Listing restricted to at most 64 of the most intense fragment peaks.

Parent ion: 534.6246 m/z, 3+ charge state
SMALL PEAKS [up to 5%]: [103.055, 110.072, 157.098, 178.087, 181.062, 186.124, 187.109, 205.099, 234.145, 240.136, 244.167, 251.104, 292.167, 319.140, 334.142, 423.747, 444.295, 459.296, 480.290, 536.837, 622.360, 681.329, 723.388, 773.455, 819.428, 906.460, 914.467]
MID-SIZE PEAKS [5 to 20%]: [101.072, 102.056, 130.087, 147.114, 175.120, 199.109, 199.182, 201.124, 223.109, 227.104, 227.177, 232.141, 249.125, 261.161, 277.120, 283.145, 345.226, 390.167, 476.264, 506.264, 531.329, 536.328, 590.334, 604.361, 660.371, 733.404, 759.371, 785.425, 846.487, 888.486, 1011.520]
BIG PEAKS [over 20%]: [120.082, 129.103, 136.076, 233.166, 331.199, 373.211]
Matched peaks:
175.120,y1+
232.141,y2+
345.226,y3+
444.295,y4+
531.329,y5+
660.371,y6+
773.455,y7+
888.486,y8+
723.388,y13++
157.098,b2+
199.109,b4-NH3++
129.103,a2+
102.056,E immonium
Candidates, best first:
- GVKEDGKDIESVIGR - firm
Chemical formula: C67H116N20O25
Monoisotopic mass: 1600.8420 Da
Bonds covered: 9 of 14
Protein: MICOS complex subunit MIC60 (MIC60, Q5A044)
Residues: 498-512
Observed mass: 1600.852 Da
Likely interfering peptide: LFESDPEYYKPSK (3+, m/z 534.93): y1+ 147.114, y2+ 234.145, b2+ 261.161, y3+ 331.199, y4+ 459.296, y5+ 622.360, y6+ 785.425, y7+ 914.467, y8+ 1011.520

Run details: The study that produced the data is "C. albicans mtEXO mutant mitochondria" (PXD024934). The sample derives from Candida albicans. Protease for the digest: trypsin. Setup: LTQ Orbitrap Elite, HCD.